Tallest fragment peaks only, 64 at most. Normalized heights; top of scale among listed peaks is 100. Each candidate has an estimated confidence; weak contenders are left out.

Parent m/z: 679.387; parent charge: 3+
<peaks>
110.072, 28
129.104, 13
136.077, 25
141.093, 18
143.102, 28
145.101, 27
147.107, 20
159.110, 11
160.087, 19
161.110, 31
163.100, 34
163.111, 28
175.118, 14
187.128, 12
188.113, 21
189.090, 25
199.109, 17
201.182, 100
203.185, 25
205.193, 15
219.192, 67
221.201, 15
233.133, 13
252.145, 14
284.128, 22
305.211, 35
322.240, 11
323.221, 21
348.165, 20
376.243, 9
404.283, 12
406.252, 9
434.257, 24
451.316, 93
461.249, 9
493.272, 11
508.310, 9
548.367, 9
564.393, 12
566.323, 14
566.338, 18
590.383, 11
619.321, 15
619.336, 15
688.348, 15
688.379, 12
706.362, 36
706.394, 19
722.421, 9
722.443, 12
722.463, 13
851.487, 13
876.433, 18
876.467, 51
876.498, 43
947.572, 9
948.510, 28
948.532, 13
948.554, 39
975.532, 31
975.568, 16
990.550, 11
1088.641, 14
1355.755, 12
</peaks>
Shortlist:
1. [iTRAQ8plex]-EGQSIGVIPDGIDK[iTRAQ8plex]: 60%
2. [iTRAQ8plex]-EGQSIGVIPEGVDK[iTRAQ8plex]: 25%
Measured neutral mass: 2035.139 Da
Peak annotations, taking the likeliest candidate:
m/z 451.316: y1
m/z 876.467: b6
m/z 706.362: b4
m/z 305.211: tag ion
m/z 975.532: b7
m/z 434.257: b1
m/z 566.338: y2
m/z 619.336: b3
m/z 688.348: b4-H2O
m/z 1088.641: b8
m/z 948.532: y6
m/z 851.487: y5

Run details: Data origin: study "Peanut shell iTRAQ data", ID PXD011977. Organism of origin: Arachis hypogaea. Sample conditions: run type: fraction series; material: shell; extract: high-pH reversed-phase peptide fraction; itraq channels: mixed treatment conditions. Digestion protease: trypsin. Spectra were acquired on TripleTOF 5600.